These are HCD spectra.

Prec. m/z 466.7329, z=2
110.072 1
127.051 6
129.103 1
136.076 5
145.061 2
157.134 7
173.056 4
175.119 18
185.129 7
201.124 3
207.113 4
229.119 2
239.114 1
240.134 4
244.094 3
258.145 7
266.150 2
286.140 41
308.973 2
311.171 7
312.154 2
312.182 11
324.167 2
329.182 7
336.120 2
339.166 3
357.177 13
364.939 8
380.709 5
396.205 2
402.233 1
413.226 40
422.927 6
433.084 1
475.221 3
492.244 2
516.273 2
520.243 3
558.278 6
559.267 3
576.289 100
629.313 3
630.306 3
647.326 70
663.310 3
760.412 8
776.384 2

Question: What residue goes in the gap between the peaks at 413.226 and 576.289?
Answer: The gap comes to 163.063. The residue that fits is tyrosine (Y), residue mass 163.063.

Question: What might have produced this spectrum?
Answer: GDLAYTHR
Confidence: secure

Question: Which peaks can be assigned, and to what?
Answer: 175.119: y1; 413.226: y3; 576.289: y4; 647.326: y5; 324.167: y5++; 760.412: y6; 380.709: y6++; 173.056: b2; 286.140: b3; 357.177: b4; 520.243: b5; 558.278: y4-H2O; 559.267: y4-NH3; 629.313: y5-H2O; 630.306: y5-NH3; 339.166: b4-H2O; 145.061: a2; 258.145: a3; 329.182: a4; 492.244: a5; 157.134: internal LA-CO; 185.129: internal LA; 201.124: internal DL-CO; 229.119: internal DL; 239.114: internal TH; 110.072: imm(H); 136.076: imm(Y)

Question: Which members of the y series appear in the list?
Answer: y1, y3, y4, y5 and y6.

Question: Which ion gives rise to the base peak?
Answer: The peak at m/z 576.289 is assigned to y4, which represents the last 4 residues (YTHR), charge 1+.